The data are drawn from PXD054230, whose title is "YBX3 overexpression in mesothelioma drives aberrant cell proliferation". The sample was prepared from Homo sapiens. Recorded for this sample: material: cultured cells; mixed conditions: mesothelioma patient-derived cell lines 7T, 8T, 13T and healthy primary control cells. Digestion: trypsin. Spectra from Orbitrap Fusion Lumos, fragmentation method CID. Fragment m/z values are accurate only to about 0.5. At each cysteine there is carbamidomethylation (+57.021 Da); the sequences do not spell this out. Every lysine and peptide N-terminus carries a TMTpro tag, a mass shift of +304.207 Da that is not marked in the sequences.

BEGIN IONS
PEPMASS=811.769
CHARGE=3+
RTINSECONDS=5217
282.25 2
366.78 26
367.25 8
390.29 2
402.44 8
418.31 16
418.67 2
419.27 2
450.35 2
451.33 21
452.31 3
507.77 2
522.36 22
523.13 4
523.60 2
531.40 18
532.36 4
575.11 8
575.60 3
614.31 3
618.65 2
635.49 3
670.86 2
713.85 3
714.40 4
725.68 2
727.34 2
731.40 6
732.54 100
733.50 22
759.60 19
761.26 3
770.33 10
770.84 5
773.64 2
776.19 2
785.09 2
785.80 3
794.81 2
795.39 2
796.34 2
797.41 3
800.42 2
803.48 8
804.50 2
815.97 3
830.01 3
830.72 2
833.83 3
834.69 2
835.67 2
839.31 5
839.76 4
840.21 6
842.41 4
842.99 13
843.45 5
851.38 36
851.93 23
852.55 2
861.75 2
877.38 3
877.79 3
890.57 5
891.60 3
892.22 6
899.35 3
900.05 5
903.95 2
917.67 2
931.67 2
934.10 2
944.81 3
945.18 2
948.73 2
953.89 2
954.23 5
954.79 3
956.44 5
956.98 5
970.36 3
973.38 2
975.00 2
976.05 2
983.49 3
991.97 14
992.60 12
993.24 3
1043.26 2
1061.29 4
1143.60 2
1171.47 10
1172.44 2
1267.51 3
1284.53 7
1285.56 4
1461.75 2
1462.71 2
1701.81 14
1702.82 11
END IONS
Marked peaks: nothing assigned
Peptide candidates: no peptide assigned
Neutral mass: 2432.285 Da